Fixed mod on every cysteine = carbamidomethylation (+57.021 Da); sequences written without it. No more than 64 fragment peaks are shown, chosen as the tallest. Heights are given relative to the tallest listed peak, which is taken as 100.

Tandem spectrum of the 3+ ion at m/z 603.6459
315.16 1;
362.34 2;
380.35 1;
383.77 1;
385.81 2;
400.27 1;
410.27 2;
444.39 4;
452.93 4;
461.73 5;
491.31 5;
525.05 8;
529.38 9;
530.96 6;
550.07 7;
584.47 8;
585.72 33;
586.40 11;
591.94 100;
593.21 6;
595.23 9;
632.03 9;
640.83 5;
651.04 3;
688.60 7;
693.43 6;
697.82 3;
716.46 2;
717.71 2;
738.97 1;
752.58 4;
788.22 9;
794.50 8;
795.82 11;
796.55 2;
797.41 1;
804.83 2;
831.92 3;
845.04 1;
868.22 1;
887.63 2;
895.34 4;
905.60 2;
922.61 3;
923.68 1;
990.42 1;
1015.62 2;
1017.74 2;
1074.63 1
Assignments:
b(9)++	444.39
y(8)-H2O++	452.93
y(8)++	461.73
y(4)	491.31
b(5)	529.38
y(12)-H2O++	632.03
y(12)++	640.83
b(13)-H2O++	651.04
y(13)-H2O++	688.60
y(6)	693.43
y(14)-H2O++	752.58
y(7)	794.50
y(15)-H2O++	795.82
y(15)++	804.83
b(16)++	831.92
y(8)	922.61
y(8) 13C	923.68
b(10)	1015.62
Best candidate: LSSQISTAVQTTTENTK, firm, 99%
Elemental formula: C74H129N21O31 | Theoretical neutral mass: 1807.9163 Da | Precursor error: -0.3 ppm | Share of listed intensity explained: 28% | Bond coverage: 7 of 16 | Observed mass: 1807.916 Da

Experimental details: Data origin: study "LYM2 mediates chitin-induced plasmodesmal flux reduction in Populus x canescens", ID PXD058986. Sample source (organism): Populus tremula x Populus alba. Recorded for this sample: strain: INRA 717-1B4; material: leaf; extract: chitin bead affinity pull-down, SDS-PAGE gel slice in-gel tryptic digest. The proteins had been digested by trypsin. The data come from LTQ Orbitrap Velos. Fragment m/z values are accurate only to about 0.5.